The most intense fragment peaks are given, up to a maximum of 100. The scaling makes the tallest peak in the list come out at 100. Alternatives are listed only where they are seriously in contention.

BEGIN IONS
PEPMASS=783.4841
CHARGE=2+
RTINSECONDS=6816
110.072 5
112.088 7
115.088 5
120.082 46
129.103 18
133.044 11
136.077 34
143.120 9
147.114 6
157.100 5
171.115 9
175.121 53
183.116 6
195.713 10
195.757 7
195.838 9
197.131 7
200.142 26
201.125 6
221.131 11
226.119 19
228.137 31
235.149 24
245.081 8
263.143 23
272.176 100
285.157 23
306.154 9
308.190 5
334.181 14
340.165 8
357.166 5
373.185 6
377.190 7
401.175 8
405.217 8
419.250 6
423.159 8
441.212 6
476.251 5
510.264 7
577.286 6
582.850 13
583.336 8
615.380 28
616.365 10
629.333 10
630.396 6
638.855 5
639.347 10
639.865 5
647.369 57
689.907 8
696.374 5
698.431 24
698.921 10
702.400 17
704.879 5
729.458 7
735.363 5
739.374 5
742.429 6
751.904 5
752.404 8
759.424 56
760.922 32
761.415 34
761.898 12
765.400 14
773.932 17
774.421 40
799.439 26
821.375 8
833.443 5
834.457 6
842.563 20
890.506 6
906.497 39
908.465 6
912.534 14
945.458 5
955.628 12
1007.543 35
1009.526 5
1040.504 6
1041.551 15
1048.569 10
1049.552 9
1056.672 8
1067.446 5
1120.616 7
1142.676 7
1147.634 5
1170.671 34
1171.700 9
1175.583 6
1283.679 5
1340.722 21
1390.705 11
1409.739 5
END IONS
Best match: GIPQNTILVQTLLR 0.40
Fragment assignments:
- 112.088: imm R-NH3
- 143.120: a2
- 171.115: b2
- 175.121: y1
- 510.264: b5
- 630.396: y5
- 689.907: y12-NH3++
- 698.431: y12++
- 729.458: y6
- 955.628: y8
- 1056.672: y9
- 1147.634: b11-H2O

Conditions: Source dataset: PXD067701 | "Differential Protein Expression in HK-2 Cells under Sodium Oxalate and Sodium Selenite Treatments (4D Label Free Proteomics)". Sample origin: Homo sapiens. Conditions of this sample: strain: HK-2; material: cells. The protease used was trypsin. Mass spectrometer: Q Exactive. Fragmentation method: HCD.